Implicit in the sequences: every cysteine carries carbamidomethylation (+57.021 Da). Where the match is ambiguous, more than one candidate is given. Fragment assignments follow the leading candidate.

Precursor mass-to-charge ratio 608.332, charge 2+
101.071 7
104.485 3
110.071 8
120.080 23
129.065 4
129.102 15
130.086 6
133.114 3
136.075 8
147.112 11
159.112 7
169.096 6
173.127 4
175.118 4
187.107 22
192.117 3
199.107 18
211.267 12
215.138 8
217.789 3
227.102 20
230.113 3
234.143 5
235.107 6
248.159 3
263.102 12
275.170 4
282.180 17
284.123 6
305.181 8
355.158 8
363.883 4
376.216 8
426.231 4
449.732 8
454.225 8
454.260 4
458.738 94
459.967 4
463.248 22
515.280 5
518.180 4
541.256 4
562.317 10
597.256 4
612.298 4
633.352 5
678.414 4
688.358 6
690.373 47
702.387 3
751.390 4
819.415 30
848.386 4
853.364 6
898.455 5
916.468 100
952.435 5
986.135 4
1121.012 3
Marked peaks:
101.071 → internal GA-CO
129.065 → internal GA
129.102 → y1-H2O
130.086 → y1-NH3
147.112 → y1
159.112 → a2
169.096 → b2-H2O
187.107 → b2
199.107 → internal PE-CO
227.102 → internal PE
230.113 → internal AGT
248.159 → y2
282.180 → b3-H2O
284.123 → internal PEG
305.181 → y3
355.158 → internal PEGA
376.216 → y4
449.732 → y10-H2O(2+)
454.225 → internal PEGAV
458.738 → y10(2+)
463.248 → y5
515.280 → y11(2+)
541.256 → internal PEGAVS
562.317 → y6
633.352 → y7
690.373 → y8
819.415 → y9
898.455 → y10-H2O
916.468 → y10
Best candidate: VSIPEGAVSAGTK
Confidence: 0.99
Other candidates: none close
Chemical formula: C52H90N14O19
Share of listed intensity explained: 75%
Backbone bonds with an ion: 11 of 12
Order not shown by the fragments: V1-S2

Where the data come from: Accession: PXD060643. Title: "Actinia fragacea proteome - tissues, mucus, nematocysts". Sampled organism(s): Actinia fragacea. Sample conditions: extract: SDT buffer protein extract, trypsin digest. Digestion protease: trypsin. Measurements were performed with Q Exactive HF as the instrument.